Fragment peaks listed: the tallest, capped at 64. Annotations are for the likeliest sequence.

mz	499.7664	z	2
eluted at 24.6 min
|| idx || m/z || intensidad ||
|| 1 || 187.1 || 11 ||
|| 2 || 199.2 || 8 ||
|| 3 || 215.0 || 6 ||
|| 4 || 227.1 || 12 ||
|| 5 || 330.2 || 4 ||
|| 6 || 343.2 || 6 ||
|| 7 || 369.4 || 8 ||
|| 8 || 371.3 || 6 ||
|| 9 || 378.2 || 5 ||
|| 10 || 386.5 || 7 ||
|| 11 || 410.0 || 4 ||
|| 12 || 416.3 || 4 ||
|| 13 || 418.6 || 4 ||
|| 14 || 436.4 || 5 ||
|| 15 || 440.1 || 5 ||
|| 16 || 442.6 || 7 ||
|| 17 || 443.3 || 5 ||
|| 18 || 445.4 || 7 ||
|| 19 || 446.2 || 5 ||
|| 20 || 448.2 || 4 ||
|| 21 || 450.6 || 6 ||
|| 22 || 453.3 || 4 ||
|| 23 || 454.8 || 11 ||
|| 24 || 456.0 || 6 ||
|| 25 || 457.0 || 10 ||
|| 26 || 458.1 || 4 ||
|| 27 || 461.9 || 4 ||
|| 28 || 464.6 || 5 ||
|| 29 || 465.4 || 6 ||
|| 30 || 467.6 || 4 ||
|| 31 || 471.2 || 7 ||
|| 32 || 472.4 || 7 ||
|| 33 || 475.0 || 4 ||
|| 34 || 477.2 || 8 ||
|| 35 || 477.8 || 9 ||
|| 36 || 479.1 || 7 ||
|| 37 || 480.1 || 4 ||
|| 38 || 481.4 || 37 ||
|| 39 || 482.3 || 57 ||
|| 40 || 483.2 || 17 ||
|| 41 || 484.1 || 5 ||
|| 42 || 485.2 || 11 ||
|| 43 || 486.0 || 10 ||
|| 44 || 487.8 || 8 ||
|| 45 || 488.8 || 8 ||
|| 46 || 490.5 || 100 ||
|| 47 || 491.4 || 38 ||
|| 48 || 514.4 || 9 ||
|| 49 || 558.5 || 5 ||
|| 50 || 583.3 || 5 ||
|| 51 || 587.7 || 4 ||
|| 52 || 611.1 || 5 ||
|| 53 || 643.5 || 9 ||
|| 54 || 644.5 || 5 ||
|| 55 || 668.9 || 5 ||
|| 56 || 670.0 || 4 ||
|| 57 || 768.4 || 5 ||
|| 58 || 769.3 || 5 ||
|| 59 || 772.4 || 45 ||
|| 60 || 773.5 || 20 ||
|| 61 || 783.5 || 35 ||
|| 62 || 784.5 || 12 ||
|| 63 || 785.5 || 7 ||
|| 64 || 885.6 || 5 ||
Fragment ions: 343.2 -> y3, 457.0 -> y4, 514.4 -> y5, 643.5 -> y6, 772.4 -> y7, 885.6 -> y8, 227.1 -> b2, 485.2 -> b4, 199.2 -> a2, 490.5 -> precursor-H2O 2+, 458.1 -> y4 isotope, 773.5 -> y7 isotope
Candidates:
- LIEEGNAPR	firm
Mods: none
Chemical formula: C42H71N13O15
Calculated mass: 997.5193 Da
Precursor mass error: -1.0 ppm
Explained intensity: 34%
Backbone bonds with an ion: 6 of 8
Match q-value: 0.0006
Protein match: Methionyl-tRNA formyltransferase (fmt, Q182S2)
Protein positions: 182-190
Protein's organism: Clostridioides difficile
Measured neutral mass: 997.518 Da
Order not shown by the fragments: A7-R9

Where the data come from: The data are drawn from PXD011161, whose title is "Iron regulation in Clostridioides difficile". The biological source of the sample is Clostridioides difficile 050-P50-2011. The study examines how Clostridioides difficile adapts to iron limitation and what role the ferric uptake regulator Fur plays, using transcriptomics, proteomics and metabolomics. Wild type and a fur mutant were grown in minimal medium with low (0.2 µM) or high (15 µM) iron and harvested in exponential phase. Cleaved with trypsin. Precursors were fragmented using CID; instrument: LTQ Orbitrap Elite. The fragment scans are low resolution (about ±0.5 m/z).